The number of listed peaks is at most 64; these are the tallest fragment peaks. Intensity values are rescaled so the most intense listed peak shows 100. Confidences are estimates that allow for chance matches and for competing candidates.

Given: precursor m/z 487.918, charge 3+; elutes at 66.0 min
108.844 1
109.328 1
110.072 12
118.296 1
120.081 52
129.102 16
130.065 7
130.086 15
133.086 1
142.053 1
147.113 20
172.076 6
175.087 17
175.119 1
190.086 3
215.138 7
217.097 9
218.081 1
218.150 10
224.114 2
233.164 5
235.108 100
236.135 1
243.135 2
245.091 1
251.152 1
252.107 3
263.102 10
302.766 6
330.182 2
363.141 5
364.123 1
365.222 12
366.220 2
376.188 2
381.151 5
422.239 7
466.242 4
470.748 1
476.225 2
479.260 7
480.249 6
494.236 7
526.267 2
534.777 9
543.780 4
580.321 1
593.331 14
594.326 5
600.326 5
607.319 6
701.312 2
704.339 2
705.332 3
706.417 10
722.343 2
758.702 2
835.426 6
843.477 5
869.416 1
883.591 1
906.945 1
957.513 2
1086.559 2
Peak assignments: 110.072 -> imm(H), 120.081 -> imm(F), 129.102 -> y1-H2O, 130.086 -> y1-NH3, 147.113 -> y1, 215.138 -> internal IE-CO, 218.150 -> y2, 224.114 -> internal NH-CO, 235.108 -> a2, 243.135 -> internal IE, 245.091 -> b2-H2O, 251.152 -> internal HL, 252.107 -> internal NH, 263.102 -> b2, 363.141 -> internal ENH-H2O, 365.222 -> y3, 376.188 -> b3, 381.151 -> internal ENH, 422.239 -> y7++, 470.748 -> y8-NH3++, 479.260 -> y8++, 480.249 -> y4, 494.236 -> internal IENH, 534.777 -> y9-H2O++, 543.780 -> y9++, 593.331 -> y5, 600.326 -> y10++, 706.417 -> y6, 843.477 -> y7, 869.416 -> b7, 957.513 -> y8, 1086.559 -> y9
Best hit: DFIENHLLDFAK
Confidence: confident, 99%
Modifications: none
Monoisotopic mass: 1460.7300 Da
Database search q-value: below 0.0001
Source protein: Large ribosomal subunit protein mL43 (mRpL43, Q9W1L1)
Residues: 47-58
Species: Drosophila melanogaster

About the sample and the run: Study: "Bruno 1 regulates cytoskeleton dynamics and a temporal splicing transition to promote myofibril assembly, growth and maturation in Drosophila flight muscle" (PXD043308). The sample originates from Drosophila melanogaster. The sample: material: flight muscle. Digestion: trypsin. Spectra from Q Exactive HF, fragmentation method HCD.